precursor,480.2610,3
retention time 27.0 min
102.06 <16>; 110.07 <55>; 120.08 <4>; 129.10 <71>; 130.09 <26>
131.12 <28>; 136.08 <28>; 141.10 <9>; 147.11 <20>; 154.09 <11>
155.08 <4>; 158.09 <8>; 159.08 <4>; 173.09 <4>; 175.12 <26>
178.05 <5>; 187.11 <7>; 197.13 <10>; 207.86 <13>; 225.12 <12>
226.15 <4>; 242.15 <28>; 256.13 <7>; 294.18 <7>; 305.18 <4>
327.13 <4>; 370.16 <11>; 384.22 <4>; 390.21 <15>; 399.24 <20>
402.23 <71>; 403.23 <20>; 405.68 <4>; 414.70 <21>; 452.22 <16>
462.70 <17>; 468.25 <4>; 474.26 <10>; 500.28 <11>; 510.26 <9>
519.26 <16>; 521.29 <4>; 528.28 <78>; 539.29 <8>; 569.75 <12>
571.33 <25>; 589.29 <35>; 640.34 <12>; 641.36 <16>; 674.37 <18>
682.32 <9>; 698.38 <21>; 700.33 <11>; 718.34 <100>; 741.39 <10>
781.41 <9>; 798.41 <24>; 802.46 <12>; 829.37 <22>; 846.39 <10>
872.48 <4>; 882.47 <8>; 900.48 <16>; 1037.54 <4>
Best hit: RLEELGTTHPGTK
Est. probability: 99%
Runners-up: none found
Error: +2.5 ppm
Bond coverage: 9 of 12
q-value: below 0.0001
Taxon: Amycolatopsis mediterranei
Order taken from the database: R1-E3, G11-T12
Peak annotations: y1 +K (147.11), y3 +GT (305.18), y4 +P (402.23), y5 +H (539.29), y6 +T (640.34), y7 +T (741.39), y8 +G (798.41), b3 +RLE (399.24), b4 +E (528.28), b5 +L (641.36), b6 +G (698.38), b8 +TT (900.48), b9 +H (1037.54), y1-H2O (129.10), y1-NH3 (130.09), y4-H2O (384.22), b4-H2O (510.26), b4-NH3++ (256.13), b7-H2O (781.41), b8-H2O (882.47), a4 (500.28), a8 (872.48), p-H2O+++ (474.26), imm(E) (102.06), imm(H) (110.07)

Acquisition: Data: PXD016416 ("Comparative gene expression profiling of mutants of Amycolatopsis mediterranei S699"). Sample species: Amycolatopsis mediterranei S699. Experimental condition: material: cells. The proteins were cleaved with trypsin. Measured on Q Exactive.